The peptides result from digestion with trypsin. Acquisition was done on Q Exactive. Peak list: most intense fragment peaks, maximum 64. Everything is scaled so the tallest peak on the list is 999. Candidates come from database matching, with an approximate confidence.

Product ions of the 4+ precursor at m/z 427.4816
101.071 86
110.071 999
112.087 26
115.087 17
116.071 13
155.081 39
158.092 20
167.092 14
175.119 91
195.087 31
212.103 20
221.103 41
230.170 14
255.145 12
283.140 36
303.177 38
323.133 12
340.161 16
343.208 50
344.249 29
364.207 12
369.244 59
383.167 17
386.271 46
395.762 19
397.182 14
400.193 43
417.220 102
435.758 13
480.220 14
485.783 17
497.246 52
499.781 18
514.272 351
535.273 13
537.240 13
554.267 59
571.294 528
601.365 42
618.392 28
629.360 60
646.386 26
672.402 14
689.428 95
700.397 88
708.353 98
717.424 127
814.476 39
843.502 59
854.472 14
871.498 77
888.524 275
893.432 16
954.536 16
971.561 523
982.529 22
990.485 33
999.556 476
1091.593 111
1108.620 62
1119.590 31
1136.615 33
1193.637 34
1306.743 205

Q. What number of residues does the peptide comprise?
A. 13 residues long.

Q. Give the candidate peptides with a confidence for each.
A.
1) [TMT6plex]-RPYAPGQHGPNQR, 0.99

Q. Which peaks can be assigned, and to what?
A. y(1) 175.119; y(2) 303.177; y(3) 417.220; y(4) 514.272; y(5) 571.294; y(6) 708.353; y(8) 893.432; y(9) 990.485; b(1) 386.271; b(3) 646.386; b(4) 717.424; b(5) 814.476; b(6) 871.498; b(7) 999.556; b(8) 1136.615; b(9) 1193.637; y(1)-NH3 158.092; y(3)-NH3 400.193; y(4)-NH3 497.246; y(5)-NH3 554.267; b(3)-NH3 629.360; b(4)-NH3 700.397; b(6)-NH3 854.472; b(7)-NH3 982.529; b(8)-NH3 1119.590; a(3) 618.392; a(4) 689.428; a(6) 843.502; a(7) 971.561; a(8) 1108.620; internal-PG 155.081; internal-HG-CO 167.092; internal-HG 195.087; internal-PN 212.103; internal-PGQ 283.140; internal-PNQ 340.161; internal-GPNQ 397.182; Imm-Q 101.071; Imm-H 110.071; Imm-R-NH3 112.087; cleaved tag 230.170